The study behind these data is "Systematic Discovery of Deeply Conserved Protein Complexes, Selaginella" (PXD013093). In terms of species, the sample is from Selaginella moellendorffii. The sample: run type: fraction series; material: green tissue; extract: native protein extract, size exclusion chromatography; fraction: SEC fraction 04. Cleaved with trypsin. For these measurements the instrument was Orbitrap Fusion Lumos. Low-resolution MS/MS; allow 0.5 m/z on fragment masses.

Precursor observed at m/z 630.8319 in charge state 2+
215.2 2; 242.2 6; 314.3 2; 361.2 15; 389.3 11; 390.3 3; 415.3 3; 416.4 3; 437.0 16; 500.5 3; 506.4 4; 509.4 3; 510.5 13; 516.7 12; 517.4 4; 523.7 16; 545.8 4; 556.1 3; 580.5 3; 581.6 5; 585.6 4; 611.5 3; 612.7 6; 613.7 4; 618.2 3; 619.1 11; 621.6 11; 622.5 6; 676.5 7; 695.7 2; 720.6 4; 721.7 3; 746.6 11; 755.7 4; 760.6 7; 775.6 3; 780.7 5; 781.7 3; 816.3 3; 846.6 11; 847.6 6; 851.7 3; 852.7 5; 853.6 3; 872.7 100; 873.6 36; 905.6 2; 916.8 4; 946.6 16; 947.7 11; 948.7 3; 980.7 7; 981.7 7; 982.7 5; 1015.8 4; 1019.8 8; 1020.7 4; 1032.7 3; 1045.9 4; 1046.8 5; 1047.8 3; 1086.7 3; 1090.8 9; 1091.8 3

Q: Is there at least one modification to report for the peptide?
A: The answer is no.

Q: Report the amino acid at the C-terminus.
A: Arginine, R.

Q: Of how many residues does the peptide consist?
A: 12 residues long.

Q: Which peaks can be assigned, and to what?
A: y4 506.4, y6 676.5, y7 775.6, y8 872.7, y8^2 437.0, y9 1019.8, y9^2 510.5, y10 1090.8, b3 242.2, b4 389.3, b6 585.6, b8 755.7, b11 1086.7, b9-H2O 852.7, a4 361.2, b4 isotope 390.3, b9-H2O isotope 853.6, y8 isotope 873.6, y9 isotope 1020.7, y10 isotope 1091.8

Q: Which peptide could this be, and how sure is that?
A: VAAFPVGIDSER
Certainty: confident, 99%

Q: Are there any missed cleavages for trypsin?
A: None.

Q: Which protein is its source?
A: alpha,alpha-trehalose-phosphate synthase (UDP-forming) (TPS2, D8T2E5), residues 354 to 365.

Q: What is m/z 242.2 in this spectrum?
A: The ion at m/z 242.2 is b3, corresponding to the first 3 residues (VAA), charge 1+.

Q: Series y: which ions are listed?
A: y4, y6, y7, y8, y9 and y10.